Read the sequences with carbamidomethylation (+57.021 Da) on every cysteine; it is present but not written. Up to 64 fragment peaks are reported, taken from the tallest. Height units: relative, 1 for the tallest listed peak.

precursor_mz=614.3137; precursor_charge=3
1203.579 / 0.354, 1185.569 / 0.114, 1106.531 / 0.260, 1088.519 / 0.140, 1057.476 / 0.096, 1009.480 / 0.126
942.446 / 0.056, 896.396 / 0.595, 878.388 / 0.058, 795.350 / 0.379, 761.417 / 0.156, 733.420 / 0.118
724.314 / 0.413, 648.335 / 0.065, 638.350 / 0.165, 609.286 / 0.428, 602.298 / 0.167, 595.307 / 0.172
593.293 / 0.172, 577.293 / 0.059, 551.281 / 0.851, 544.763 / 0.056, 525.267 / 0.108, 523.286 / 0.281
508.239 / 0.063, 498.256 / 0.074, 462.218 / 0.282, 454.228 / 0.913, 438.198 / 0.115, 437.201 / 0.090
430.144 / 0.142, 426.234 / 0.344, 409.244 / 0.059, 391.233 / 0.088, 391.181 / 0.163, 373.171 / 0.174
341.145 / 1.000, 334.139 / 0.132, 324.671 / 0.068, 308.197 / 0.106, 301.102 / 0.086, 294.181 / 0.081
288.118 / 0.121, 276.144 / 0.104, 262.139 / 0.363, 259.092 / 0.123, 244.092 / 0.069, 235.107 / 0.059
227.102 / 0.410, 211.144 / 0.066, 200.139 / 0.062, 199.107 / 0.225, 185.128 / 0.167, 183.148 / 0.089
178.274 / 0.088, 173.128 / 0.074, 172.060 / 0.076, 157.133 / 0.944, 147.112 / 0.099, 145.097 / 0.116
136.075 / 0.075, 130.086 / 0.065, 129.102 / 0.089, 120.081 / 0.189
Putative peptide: AIPENLPPLTADFAEDK
Reliability: high, 99%
Formula: C83H129N19O28 | Cleavages seen: 13 of 16 | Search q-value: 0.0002 | Protein's organism: Bos taurus | Cleavage: one end was not made by the enzyme
Matched peaks:
* 120.08 = imm(F)
* 129.10 = y1-H2O
* 130.09 = y1-NH3
* 147.11 = y1
* 157.13 = a2
* 183.15 = internal-IP-CO
* 185.13 = b2
* 199.11 = internal-PE-CO
* 211.14 = internal-IP
* 227.10 = internal-PE
* 244.09 = internal-EN
* 262.14 = y2
* 288.12 = internal-TAD
* 308.20 = internal-LPP
* 334.14 = internal-ADF
* 341.15 = internal-PEN
* 373.17 = y3-H2O
* 391.18 = y3
* 409.24 = internal-PPLT
* 454.23 = internal-IPEN
* 462.22 = y4
* 498.26 = internal-PLTAD
* 508.24 = b5-NH3
* 525.27 = b5
* 544.76 = y10-H2O^2
* 551.28 = internal-PENLP
* 593.29 = y11-H2O^2
* 595.31 = internal-PPLTAD
* 602.30 = y11^2
* 609.29 = y5
* 638.35 = b6
* 648.34 = internal-PENLPP
* 724.31 = y6
* 795.35 = y7
* 878.39 = y8-H2O
* 896.40 = y8
* 1009.48 = y9
* 1088.52 = y10-H2O
* 1106.53 = y10
* 1185.57 = y11-H2O
* 1203.58 = y11

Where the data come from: Sample organism: Homo sapiens. Conditions of this sample: material: conditioned medium; strain: leader subpopulation. Protease: trypsin. Acquired on Thermo Orbitrap Fusion Lumos Tribrid with HCD.